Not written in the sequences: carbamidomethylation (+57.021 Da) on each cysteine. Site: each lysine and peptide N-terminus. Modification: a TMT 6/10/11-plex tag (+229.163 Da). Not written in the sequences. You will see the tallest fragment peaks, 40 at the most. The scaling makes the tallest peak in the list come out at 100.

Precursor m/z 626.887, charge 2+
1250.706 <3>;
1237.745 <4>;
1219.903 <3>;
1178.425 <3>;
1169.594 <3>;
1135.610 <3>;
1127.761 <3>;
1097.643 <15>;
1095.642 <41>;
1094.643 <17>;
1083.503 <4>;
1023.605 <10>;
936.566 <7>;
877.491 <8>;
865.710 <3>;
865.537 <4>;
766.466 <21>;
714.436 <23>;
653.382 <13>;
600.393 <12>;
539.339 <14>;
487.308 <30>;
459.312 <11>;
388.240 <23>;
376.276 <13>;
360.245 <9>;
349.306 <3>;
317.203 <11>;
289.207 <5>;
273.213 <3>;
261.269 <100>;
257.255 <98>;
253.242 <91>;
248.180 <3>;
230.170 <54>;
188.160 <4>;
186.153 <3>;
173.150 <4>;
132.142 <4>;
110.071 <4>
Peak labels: 376.276 is y1; 539.339 is y2; 653.382 is y3; 766.466 is y4; 865.537 is y5; 936.566 is y6; 317.203 is b1; 388.240 is b2; 487.308 is b3; 600.393 is b4; 714.436 is b5; 877.491 is b6; 289.207 is a1; 360.245 is a2; 459.312 is a3; 230.170 is intact tag
Sequences that fit:
* SAVINYK (99%)
PTMs: only the fixed ones
Chemical formula: C52[13C]8H99N11[15N]2O15
Explained intensity: 38%
Protein match: non-specific serine/threonine protein kinase (MGAL_10B030722, A0A8B6GUF9)
Protein positions: 1230-1236
Precursor neutral mass: 1251.759 Da
Order not fixed by the main ion series: none

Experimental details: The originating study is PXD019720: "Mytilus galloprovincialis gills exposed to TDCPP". Source organism: Mytilus galloprovincialis. Enzyme: trypsin. The spectra were recorded on LTQ Orbitrap Elite.